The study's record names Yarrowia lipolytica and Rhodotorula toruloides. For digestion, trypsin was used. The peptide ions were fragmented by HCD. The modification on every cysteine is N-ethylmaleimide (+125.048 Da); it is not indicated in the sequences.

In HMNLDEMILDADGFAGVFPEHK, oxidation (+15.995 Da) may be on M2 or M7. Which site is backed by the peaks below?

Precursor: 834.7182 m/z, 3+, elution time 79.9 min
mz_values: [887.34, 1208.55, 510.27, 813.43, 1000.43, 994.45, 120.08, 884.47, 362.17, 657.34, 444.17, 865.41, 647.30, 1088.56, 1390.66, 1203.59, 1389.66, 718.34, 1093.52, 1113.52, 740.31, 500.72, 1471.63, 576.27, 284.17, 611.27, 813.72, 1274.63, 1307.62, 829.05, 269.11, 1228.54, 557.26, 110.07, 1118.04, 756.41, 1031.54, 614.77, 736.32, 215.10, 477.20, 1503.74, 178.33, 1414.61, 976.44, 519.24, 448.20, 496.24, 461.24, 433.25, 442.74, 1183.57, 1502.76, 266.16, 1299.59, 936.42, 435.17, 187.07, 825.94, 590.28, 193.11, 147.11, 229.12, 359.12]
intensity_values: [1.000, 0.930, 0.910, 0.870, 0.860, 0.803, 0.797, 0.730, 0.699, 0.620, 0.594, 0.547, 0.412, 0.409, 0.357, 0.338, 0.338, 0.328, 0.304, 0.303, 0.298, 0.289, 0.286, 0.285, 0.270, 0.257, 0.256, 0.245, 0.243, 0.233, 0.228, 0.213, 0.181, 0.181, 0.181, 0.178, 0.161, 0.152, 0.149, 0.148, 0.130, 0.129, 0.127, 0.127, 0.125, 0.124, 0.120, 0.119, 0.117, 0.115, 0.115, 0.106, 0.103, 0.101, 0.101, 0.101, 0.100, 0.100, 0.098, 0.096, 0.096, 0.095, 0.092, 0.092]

So it is M7: HMNLDEM(ox)ILDADGFAGVFPEHK. b2+ at 269.11, b5+ at 611.27 and b6+ at 740.31: consistent with M7, not with M2.

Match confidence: very strong
Ion assignments:
- y1+, 147.11
- y2+, 284.17
- y4+, 510.27
- y5+, 657.34
- y6+, 756.41
- y7+, 813.43
- y8+, 884.47
- y8++, 442.74
- y9+, 1031.54
- y10+, 1088.56
- y11+, 1203.59
- y12+, 1274.63
- y13+, 1389.66
- y14+, 1502.76
- b2+, 269.11
- b4+, 496.24
- b5+, 611.27
- b6+, 740.31
- b7+, 887.34
- b7++, 444.17
- b8+, 1000.43
- b8++, 500.72
- b9+, 1113.52
- b9++, 557.26
- b10+, 1228.54
- b10++, 614.77
- b11+, 1299.59
- b12+, 1414.61
- b13+, 1471.63
- b13++, 736.32
- y2-H2O+, 266.16
- b7-H2O++, 435.17
- precursor-NH3+++, 829.05
- int. DA, 187.07
- int. LD, 229.12
- int. DADG, 359.12
- H immonium, 110.07
- F immonium, 120.08
- y13+ M+1, 1390.66
Probable co-eluting peptide: VDFVDVEFAGAADADK/2 at m/z 834.89, with b2+ 215.10, b3+ 362.17, y4+ 448.20, b4+ 461.24, y5+ 519.24, b5+ 576.27, y6+ 590.28, y7+ 647.30, y8+ 718.34, y9+ 865.41, y10+ 994.45, y11+ 1093.52, y12+ 1208.55, y13+ 1307.62